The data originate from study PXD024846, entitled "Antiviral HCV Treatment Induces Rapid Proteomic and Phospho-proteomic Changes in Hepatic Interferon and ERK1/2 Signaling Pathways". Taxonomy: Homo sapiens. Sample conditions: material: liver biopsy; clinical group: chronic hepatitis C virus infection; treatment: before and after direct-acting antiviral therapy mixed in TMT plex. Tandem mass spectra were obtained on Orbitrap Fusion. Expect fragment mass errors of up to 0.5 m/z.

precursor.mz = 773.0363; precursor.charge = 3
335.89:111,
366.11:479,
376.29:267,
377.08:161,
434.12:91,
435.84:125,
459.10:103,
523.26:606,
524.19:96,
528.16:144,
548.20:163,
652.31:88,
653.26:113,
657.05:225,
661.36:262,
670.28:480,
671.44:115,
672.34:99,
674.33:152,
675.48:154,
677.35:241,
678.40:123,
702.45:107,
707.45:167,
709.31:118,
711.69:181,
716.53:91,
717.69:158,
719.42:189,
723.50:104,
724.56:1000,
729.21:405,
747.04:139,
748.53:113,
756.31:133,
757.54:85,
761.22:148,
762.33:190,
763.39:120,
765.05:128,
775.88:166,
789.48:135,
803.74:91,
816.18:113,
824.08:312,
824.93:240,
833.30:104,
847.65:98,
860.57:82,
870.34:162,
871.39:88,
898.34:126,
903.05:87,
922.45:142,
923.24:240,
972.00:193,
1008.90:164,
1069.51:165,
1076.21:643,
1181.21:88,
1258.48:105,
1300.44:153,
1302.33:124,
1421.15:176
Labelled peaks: no assignments
ID: not identified
Observed mass: 2316.087 Da